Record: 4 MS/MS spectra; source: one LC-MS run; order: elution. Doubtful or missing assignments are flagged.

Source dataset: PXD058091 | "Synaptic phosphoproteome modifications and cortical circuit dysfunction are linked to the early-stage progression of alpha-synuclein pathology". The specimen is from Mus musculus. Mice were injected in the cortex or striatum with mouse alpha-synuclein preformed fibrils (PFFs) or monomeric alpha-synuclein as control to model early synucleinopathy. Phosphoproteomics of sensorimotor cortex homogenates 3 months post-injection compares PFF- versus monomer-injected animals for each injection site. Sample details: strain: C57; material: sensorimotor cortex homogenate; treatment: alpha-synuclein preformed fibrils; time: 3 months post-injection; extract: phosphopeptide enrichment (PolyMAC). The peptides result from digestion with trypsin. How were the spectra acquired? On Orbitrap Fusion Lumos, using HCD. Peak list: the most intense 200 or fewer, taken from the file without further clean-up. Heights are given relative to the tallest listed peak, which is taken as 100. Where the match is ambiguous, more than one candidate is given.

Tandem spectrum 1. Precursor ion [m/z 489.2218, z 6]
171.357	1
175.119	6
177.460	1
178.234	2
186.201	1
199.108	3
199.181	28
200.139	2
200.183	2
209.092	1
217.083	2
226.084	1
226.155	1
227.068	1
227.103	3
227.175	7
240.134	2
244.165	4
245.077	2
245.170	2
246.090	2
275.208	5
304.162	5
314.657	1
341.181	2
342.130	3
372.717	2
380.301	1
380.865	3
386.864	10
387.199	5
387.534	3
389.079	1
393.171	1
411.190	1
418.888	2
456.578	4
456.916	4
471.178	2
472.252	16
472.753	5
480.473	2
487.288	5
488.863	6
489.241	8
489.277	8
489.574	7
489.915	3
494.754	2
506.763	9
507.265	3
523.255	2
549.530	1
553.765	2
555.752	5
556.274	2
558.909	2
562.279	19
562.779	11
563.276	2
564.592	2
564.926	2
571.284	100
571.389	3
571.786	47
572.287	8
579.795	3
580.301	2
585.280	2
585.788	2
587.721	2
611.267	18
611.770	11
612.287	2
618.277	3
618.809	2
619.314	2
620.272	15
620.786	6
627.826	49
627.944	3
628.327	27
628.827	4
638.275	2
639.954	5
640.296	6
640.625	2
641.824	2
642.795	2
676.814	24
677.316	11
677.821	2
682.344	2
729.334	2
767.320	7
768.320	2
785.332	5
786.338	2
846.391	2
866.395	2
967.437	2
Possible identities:
* EGKPEDEVEPEDEEKSDEDEKPDKK, fairly high, 90%
Peaks accounted for: 611.267 = b11-H2O++, 620.272 = b11++, 611.770 = b11-H2O++ 13C, 767.320 = b7-H2O, 785.332 = b7, 275.208 = y2, 555.752 = b10++, 639.954 = y16+++, 487.288 = y4, 638.275 = b6-H2O, 372.717 = y6++, 564.926 = y14+++ 13C, 846.391 = y14++, 786.338 = b7 13C, 494.754 = y8++, 866.395 = b8-H2O, 523.255 = b5-H2O, 564.592 = y14+++, 768.320 = b7-H2O 13C, 393.171 = b7++

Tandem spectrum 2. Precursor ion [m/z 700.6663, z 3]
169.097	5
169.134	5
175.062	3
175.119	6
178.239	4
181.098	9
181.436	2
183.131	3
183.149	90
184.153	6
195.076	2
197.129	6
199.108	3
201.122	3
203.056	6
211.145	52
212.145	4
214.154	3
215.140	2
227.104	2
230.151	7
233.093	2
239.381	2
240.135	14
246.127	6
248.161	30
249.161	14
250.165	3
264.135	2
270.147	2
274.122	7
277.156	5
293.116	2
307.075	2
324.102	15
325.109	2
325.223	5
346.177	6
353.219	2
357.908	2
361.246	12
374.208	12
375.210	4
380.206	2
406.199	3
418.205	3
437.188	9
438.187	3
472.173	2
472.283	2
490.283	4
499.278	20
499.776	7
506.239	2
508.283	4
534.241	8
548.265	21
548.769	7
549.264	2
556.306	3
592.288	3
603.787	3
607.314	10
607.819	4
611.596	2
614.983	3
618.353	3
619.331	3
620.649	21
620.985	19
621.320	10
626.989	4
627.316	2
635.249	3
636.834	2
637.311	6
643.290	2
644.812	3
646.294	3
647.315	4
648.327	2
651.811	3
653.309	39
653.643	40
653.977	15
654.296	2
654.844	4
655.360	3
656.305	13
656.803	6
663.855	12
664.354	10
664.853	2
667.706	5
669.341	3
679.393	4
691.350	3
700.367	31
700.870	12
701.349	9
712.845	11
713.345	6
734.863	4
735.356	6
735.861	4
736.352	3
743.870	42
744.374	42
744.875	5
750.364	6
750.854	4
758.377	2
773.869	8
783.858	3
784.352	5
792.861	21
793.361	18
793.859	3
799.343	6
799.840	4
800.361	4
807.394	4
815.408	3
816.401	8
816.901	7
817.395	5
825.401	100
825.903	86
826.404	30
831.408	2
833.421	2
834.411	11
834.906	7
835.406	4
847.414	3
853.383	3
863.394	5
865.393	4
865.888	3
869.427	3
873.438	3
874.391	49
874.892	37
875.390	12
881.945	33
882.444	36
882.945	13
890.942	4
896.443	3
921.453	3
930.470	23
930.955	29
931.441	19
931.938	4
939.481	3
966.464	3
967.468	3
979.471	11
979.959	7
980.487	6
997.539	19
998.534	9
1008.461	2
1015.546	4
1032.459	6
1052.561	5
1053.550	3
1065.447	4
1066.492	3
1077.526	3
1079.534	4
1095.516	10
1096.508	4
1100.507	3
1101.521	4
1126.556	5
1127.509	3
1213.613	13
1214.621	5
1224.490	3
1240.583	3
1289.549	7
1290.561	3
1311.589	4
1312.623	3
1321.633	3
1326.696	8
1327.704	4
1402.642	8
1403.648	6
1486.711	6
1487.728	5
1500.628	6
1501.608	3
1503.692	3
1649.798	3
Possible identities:
* AAPLYC(+57.02)LSEPRGS(+79.97)QELTK, high, 99%
Peaks accounted for: 825.401 = y14-H3PO4++, 183.149 = internal-PL-CO, 825.903 = y14-H3PO4++ 13C, 211.145 = internal-PL, 874.391 = y14++, 743.870 = y13-H3PO4++, 744.374 = y13-H3PO4++ 13C, 653.643 = y16+++ 13C, 653.309 = y16+++, 874.892 = y14++ 13C, 882.444 = y15-H3PO4++ 13C, 881.945 = y15-H3PO4++, 248.161 = y2, 826.404 = y14-H3PO4++ 13C2, 930.470 = y16-H3PO4++, 792.861 = y13++, 548.265 = y9++, 499.278 = y9-H3PO4++, 997.539 = y9-H3PO4, 793.361 = y13++ 13C, 324.102 = internal-YC(+57.02), 653.977 = y16+++ 13C2, 249.161 = internal-LY-CO, 240.135 = b3, 1213.613 = y11-H3PO4, 656.305 = y11++, 882.945 = y15-H3PO4++ 13C2, 663.855 = y12-H3PO4++, 374.208 = internal-PLY, 875.390 = y14++ 13C2, 361.246 = y3, 712.845 = y12++, 607.314 = y11-H3PO4++, 1095.516 = y9, 664.354 = y12-H3PO4++ 13C, 998.534 = y9-H3PO4 13C, 437.188 = internal-LYC(+57.02), 1326.696 = y12-H3PO4, 534.241 = internal-PLYC(+57.02), 499.776 = y9-H3PO4++ 13C, 230.151 = y2-H2O, 548.769 = y9++ 13C, 274.122 = internal-C(+57.02)L, 184.153 = internal-PL-CO 13C, 713.345 = y12++ 13C, 246.127 = internal-C(+57.02)L-CO, 197.129 = internal-LT-H2O, 656.803 = y11++ 13C, 277.156 = internal-LY, 1214.621 = y11-H3PO4 13C, 784.352 = y13-NH3++, 744.875 = y13-H3PO4++ 13C2, 325.223 = a4, 169.097 = internal-AP, 607.819 = y11-H3PO4++ 13C, 865.393 = y14-H2O++, 212.145 = internal-PL 13C, 490.283 = y4, 1327.704 = y12-H3PO4 13C, 1311.589 = y11, 375.210 = internal-PLY 13C, 783.858 = y13-H2O++, 438.187 = internal-LYC(+57.02) 13C, 618.353 = y5, 865.888 = y14-H2O++ 13C, 1649.798 = y14-H3PO4, 250.165 = internal-LY-CO 13C, 603.787 = y10-H2O++, 201.122 = internal-LS, 793.859 = y13++ 13C2, 199.108 = internal-EP-CO, 227.104 = internal-EP, 664.853 = y12-H3PO4++ 13C2, 325.109 = internal-YC(+57.02) 13C, 215.140 = internal-LT, 353.219 = b4, 472.283 = y4-H2O

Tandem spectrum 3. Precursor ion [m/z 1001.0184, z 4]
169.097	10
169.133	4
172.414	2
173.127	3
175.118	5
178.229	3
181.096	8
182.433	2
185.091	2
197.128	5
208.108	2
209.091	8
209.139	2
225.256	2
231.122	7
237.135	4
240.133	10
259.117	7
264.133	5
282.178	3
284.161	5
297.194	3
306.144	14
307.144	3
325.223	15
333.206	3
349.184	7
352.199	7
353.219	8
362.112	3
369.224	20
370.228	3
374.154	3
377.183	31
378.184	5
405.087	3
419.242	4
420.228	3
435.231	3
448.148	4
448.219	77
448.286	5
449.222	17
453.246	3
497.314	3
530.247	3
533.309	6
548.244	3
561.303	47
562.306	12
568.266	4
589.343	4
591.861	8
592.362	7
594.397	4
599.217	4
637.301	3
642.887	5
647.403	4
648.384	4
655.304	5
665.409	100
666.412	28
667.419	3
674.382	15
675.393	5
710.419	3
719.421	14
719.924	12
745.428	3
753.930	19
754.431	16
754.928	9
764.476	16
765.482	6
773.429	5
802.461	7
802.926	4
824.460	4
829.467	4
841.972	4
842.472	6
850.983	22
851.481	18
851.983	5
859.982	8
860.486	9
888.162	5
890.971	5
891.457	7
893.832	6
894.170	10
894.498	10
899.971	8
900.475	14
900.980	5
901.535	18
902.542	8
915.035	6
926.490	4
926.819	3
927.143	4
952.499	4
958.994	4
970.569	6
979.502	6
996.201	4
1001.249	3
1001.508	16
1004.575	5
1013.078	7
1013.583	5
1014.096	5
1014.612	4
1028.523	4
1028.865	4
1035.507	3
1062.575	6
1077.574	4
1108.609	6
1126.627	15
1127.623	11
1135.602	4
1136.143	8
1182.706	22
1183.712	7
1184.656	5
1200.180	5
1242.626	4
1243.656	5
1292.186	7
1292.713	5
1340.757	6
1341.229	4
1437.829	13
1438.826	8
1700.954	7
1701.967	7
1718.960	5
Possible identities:
* (-17.03)-QPPAALIKPASS(+79.97)PPSQSASPVKPPS(+79.97)PGTPALHVPAKPPR, low, 55%
* (-17.03)-QPPAALIKPAS(+79.97)SPPSQSASPVKPPS(+79.97)PGTPALHVPAKPPR, very low, 20%
* (-17.03)-QPPAALIKPASSPPSQSAS(+79.97)PVKPPS(+79.97)PGTPALHVPAKPPR, very low, 15%
Too few site-determining ions to place the modification firmly.
Peaks accounted for for the first candidate: 665.409 = y6, 448.219 = b5, 561.303 = b6, 377.183 = b4, 666.412 = y6 13C, 1182.706 = y11, 850.983 = y17-H3PO4++, 369.224 = y3, 753.930 = y15-H3PO4++, 901.535 = y8, 851.481 = y17-H3PO4++ 13C, 449.222 = b5 13C, 754.431 = y15-H3PO4++ 13C, 764.476 = y7, 1126.627 = b12-H3PO4, 674.382 = b7, 325.223 = internal-PVK, 719.421 = y14++, 306.144 = b3, 900.475 = y17++ 13C, 1437.829 = y14, 719.924 = y14++ 13C, 562.306 = b6 13C, 1127.623 = b12-H3PO4 13C, 240.133 = internal-PAA, 169.097 = internal-PA, 754.928 = y15-H3PO4++ 13C2, 899.971 = y17++, 1438.826 = y14 13C, 181.096 = a2, 591.861 = y11++, 209.091 = b2, 353.219 = internal-PAAL, 902.542 = y8 13C, 1700.954 = y17-H3PO4, 1183.712 = y11 13C, 802.461 = y16-H3PO4++, 1701.967 = y17-H3PO4 13C, 891.457 = y17-NH3++, 352.199 = y3-NH3, 349.184 = a4, 1013.078 = y20-H3PO4++, 1292.186 = y25++, 592.362 = y11++ 13C, 533.309 = a6, 970.569 = b10, 765.482 = y7 13C, 915.035 = y18-H3PO4++, 1340.757 = y13, 890.971 = b19-H3PO4++, 851.983 = y17-H3PO4++ 13C2, 175.118 = y1, 378.184 = b4 13C, 900.980 = y17++ 13C2, 197.128 = internal-PV, 1013.583 = y20-H3PO4++ 13C, 284.161 = internal-SPV, 1014.612 = y9, 802.926 = y15++, 419.242 = internal-PALH, 648.384 = y6-NH3, 237.135 = internal-HV, 594.397 = internal-PAALIK, 169.133 = internal-PV-CO, 926.490 = y27+++, 297.194 = internal-KPA, 926.819 = y27+++ 13C, 307.144 = b3 13C, 710.419 = y14-H2O++, 362.112 = internal-S(+79.97)PP, 333.206 = y6++, 370.228 = y3 13C, 667.419 = y6 13C2, 497.314 = y4, 282.178 = internal-PAL, 209.139 = internal-HV-CO, 185.091 = internal-PS

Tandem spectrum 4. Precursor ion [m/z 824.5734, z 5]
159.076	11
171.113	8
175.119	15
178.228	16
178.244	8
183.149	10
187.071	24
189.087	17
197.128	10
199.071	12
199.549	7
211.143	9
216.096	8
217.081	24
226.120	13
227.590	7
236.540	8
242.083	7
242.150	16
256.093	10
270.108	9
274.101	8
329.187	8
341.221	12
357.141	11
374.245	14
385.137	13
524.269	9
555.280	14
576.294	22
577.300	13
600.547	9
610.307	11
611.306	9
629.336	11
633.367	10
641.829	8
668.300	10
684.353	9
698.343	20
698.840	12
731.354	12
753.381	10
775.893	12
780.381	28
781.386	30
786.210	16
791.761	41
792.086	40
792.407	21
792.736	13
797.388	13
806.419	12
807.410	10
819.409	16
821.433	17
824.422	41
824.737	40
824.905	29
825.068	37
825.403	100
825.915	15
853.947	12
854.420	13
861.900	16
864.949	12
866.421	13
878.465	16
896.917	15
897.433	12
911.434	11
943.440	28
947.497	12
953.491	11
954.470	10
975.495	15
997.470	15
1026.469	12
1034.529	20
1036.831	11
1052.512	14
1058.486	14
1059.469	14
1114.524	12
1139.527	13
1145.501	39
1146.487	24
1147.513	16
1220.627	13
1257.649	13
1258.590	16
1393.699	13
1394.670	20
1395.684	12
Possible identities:
* ADSEASSGPLLDDKASSKNDLQS(+79.97)PTEHISDYGFGGVMGR, very low, 30%
* ADSEASS(+79.97)GPLLDDKASSKNDLQSPTEHISDYGFGGVMGR, very low, 15%
* ADSEAS(+79.97)SGPLLDDKASSKNDLQSPTEHISDYGFGGVMGR, very low, 15%
* ADSEASSGPLLDDKAS(+79.97)SKNDLQSPTEHISDYGFGGVMGR, very low, 10%
Too few site-determining ions to place the modification firmly.
Peaks accounted for for the first candidate: 1145.501 = y11, 780.381 = y8, 943.440 = y9, 187.071 = b2, 576.294 = y6, 861.900 = y16++, 1258.590 = y12, 175.119 = y1, 1058.486 = y10, 1059.469 = b30+++, 577.300 = y6 13C, 385.137 = b4-H2O, 159.076 = a2, 256.093 = b3-H2O, 274.101 = b3